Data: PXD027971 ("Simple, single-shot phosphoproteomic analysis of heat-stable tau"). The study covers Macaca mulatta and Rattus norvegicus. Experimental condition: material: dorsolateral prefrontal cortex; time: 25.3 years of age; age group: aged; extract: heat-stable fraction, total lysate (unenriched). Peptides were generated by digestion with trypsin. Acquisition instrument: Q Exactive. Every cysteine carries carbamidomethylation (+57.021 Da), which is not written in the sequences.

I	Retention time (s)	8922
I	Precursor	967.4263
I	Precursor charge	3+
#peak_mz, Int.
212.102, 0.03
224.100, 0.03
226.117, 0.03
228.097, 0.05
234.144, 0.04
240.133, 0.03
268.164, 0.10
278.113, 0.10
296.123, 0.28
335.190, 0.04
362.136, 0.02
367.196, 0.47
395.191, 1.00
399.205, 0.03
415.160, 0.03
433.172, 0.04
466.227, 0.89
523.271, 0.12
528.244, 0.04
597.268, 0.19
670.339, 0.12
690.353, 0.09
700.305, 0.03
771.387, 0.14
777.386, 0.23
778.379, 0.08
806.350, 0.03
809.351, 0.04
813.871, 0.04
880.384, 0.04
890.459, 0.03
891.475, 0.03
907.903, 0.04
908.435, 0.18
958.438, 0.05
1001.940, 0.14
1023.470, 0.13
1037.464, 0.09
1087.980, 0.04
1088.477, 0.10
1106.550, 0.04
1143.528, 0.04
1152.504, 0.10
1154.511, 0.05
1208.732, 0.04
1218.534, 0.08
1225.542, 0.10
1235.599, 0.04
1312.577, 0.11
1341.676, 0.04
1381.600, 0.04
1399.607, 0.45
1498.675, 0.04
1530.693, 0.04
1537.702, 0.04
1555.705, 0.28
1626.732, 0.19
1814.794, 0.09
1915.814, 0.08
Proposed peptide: (-17.03)-QSPVAMETASTGMAGVSSAMDHTFSTTSK (almost certain, 99%)
Modified residues: cyclisation to pyroglutamate on the N-terminus | Molecular formula: C119H190N32O46S3 | Monoisotopic mass: 2899.2674 Da | Mass error: -3.6 ppm | Matched intensity: 84% | Cleavages seen: 22 of 28 | Observed mass: 2899.257 Da | Order not fixed by the main ion series: Q1-P3, S10-T11, G12-M13, S25-T26, S28-K29
Marked peaks:
b4 395.191
b5 466.227
a4 367.196
y13 1399.607
b3 296.123
y15 1555.705
b6 597.268
y16 1626.732
y8 908.435
y7 771.387
y20++ 1001.940
y9 1023.470
y6 670.339
y5 523.271
y12 1312.577
y11 1225.542
b3-H2O 278.113
int. PVA 268.164
y22++ isotope 1088.477
y23++ 1152.504
y18 1814.794
y21++ 1037.464
y10 1154.511
y14 1498.675
y22++ 1087.980
y3 335.190
y2 234.144
int. PVAME 528.244
int. AMET 433.172
b8-H2O 809.351
y13-H2O 1381.600
y18++ 907.903
y15-H2O 1537.702
y16++ 813.871
b9-H2O 880.384
y13++ 700.305
int. PVAM 399.205
int. MET 362.136